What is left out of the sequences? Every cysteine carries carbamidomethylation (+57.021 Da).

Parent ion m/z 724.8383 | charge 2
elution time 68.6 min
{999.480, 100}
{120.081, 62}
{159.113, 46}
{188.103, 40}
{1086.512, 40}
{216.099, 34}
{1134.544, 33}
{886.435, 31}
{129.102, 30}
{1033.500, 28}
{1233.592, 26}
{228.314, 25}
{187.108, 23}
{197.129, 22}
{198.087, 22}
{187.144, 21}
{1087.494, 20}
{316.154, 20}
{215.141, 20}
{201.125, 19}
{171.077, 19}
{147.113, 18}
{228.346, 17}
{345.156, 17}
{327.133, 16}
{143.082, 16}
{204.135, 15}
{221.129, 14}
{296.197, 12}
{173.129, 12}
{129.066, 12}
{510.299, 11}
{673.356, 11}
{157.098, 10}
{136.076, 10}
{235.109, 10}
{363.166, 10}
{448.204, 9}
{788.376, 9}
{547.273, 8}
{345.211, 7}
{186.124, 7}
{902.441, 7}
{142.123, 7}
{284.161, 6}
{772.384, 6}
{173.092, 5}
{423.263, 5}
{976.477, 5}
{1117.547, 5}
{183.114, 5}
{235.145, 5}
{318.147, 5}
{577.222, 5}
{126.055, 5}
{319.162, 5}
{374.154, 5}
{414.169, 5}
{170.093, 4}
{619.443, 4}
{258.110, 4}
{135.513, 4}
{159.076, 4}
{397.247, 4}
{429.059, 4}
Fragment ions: y1 +K (147.113); y3 +YL (423.263); y4 +S (510.299); y5 +Y (673.356); y6 +D (788.376); y7 +N (902.441); y8 +P (999.480); y9 +S (1086.512); y10 +F (1233.592); b2 +NT (216.099); b3 +F (363.166); y1-H2O (129.102); b2-H2O (198.087); b3-H2O (345.156); a2 (188.103); int FS (235.109); int PND (327.133); int YSY (414.169); imm. F (120.081); imm. Y (136.076)
Candidates: {"NTFSPNDYSYLK": 0.99}
Molecular formula: C66H93N15O22 | Calculated monoisotopic mass: 1447.6620 Da | Error: +0.1 ppm | Intensity explained: 46% | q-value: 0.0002 | Source protein: Class B acid phosphatase (aphA, A0AAX2J241) | Order not shown by the fragments: N1-T2, Y10-L11

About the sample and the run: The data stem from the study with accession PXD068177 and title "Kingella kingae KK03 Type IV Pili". Taxonomy: Kingella kingae PYKK081. Sample conditions: strain: KK03; genotype: wild type; material: purified type IV pili; medium: chocolate agar. Protease: trypsin. The mass spectrometer used for acquisition was Orbitrap Exploris 480.